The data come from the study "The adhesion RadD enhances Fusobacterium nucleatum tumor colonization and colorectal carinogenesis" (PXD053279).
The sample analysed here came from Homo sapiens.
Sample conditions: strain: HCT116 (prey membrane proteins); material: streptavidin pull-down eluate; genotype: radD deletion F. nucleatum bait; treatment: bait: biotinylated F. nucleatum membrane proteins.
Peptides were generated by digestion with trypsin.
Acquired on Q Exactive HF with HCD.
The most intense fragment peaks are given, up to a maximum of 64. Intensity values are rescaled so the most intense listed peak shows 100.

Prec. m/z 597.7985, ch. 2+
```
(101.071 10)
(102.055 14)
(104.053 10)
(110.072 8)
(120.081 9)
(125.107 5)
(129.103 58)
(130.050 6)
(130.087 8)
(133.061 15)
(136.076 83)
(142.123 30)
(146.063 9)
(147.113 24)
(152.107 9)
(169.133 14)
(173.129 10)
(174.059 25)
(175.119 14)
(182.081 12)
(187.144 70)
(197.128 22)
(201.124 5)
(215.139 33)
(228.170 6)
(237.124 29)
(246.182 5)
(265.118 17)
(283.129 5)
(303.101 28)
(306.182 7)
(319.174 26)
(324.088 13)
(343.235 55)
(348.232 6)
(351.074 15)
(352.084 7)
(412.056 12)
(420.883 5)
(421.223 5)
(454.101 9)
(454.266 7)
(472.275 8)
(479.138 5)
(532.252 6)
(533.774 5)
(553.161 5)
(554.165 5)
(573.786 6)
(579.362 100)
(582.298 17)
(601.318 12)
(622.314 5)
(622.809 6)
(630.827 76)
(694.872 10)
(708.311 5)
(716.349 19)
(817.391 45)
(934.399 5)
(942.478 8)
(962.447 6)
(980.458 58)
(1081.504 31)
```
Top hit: ITYTDEEPVK
How sure: 99%
Modified residues: none
Elemental formula: C53H83N11O20
Theoretical neutral mass: 1193.5816 Da
Explained intensity: 51%
Backbone bonds with an ion: 9 of 9
Protein match: Heterogeneous nuclear ribonucleoprotein D-like (HNRNPDL, O14979)
Taxon: Homo sapiens
Neutral mass: 1193.582 Da
Peptide ends: one end was not made by the enzyme
Order not shown by the fragments: none
Identified fragments:
| m/z | ion |
|---|---|
| 102.055 | immonium E |
| 129.103 | y1-18 |
| 130.087 | y1-17 |
| 136.076 | immonium Y |
| 147.113 | y1 |
| 187.144 | a2 |
| 197.128 | b2-18 |
| 215.139 | b2 |
| 228.170 | y2-18 |
| 237.124 | int. TY-28 |
| 246.182 | y2 |
| 265.118 | int. TY |
| 343.235 | y3 |
| 454.266 | y4-18 |
| 472.275 | y4 |
| 532.252 | y9-18^2 |
| 601.318 | y5 |
| 716.349 | y6 |
| 817.391 | y7 |
| 962.447 | y8-18 |
| 980.458 | y8 |
| 1081.504 | y9 |